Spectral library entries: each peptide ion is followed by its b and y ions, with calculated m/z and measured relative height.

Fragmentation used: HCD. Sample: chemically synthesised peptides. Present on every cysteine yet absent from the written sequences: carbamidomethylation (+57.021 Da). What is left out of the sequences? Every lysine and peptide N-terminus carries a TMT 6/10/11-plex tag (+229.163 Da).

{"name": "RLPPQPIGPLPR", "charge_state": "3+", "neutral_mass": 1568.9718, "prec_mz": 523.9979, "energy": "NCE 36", "peakList": {"175.119": [17.0, "y1+"],"193.639": [10.0, "b1++"],"241.658": [3.0, "y4++"],"250.181": [3.0, "b2++"],"272.172": [8.0, "y2+"],"298.708": [9.0, "b3++"],"347.234": [24.0, "b4++"],"375.237": [12.0, "y7++"],"385.256": [1.0, "y3+"],"386.271": [13.0, "b1+"],"411.263": [77.0, "b5++"],"459.790": [29.0, "b6++"],"487.793": [2.0, "y9++"],"499.355": [5.0, "b2+"],"516.332": [16.0, "b7++"],"536.319": [15.0, "y10++"],"539.330": [66.0, "y5+"],"544.843": [32.0, "b8++"],"592.861": [1.0, "y11++"],"593.369": [10.0, "b9++"],"649.911": [28.0, "b10++"],"652.414": [20.0, "y6+"],"693.461": [2.0, "b4+"],"698.437": [6.0, "b11++"],"749.467": [100.0, "y7+"],"821.519": [21.0, "b5+"],"877.525": [6.0, "y8+"],"974.578": [8.0, "y9+"],"1031.656": [1.0, "b7+"],"1071.631": [9.0, "y10+"],"1088.678": [4.0, "b8+"],"1184.715": [2.0, "y11+"],"1185.731": [2.0, "b9+"]}}

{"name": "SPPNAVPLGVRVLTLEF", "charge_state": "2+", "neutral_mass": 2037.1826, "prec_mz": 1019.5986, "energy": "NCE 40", "peakList": {"166.086": [3.0, "y1+"],"295.129": [1.0, "y2+"],"317.202": [86.0, "b1+"],"414.255": [4.0, "b2+"],"625.351": [17.0, "b4+"],"659.396": [4.0, "b11++"],"696.388": [37.0, "b5+"],"765.472": [3.0, "b13++"],"795.456": [41.0, "b6+"],"815.996": [2.0, "b14++"],"861.501": [9.0, "y16++"],"872.538": [1.0, "b15++"],"877.514": [5.0, "y7+"],"937.059": [2.0, "b16++"],"976.583": [3.0, "y8+"],"1005.593": [4.0, "b8+"],"1033.604": [8.0, "y9+"],"1062.615": [4.0, "b9+"],"1146.688": [5.0, "y10+"],"1161.683": [2.0, "b10+"],"1243.741": [100.0, "y11+"],"1342.809": [11.0, "y12+"],"1413.846": [10.0, "y13+"],"1527.889": [7.0, "y14+"],"1624.942": [15.0, "y15+"],"1721.995": [17.0, "y16+"]}}

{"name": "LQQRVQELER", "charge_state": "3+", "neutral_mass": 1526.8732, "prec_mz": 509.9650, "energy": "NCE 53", "peakList": {"175.119": [100.0, "y1+"],"304.162": [11.0, "y2+"],"343.254": [69.0, "b1+"],"378.240": [20.0, "b4++"],"417.246": [20.0, "y3+"],"427.774": [4.0, "b5++"],"471.313": [44.0, "b2+"],"491.803": [7.0, "b6++"],"546.288": [12.0, "y4+"],"556.325": [4.0, "b7++"],"599.371": [16.0, "b3+"],"674.347": [11.0, "y5+"],"773.415": [8.0, "y6+"],"929.516": [3.0, "y7+"]}}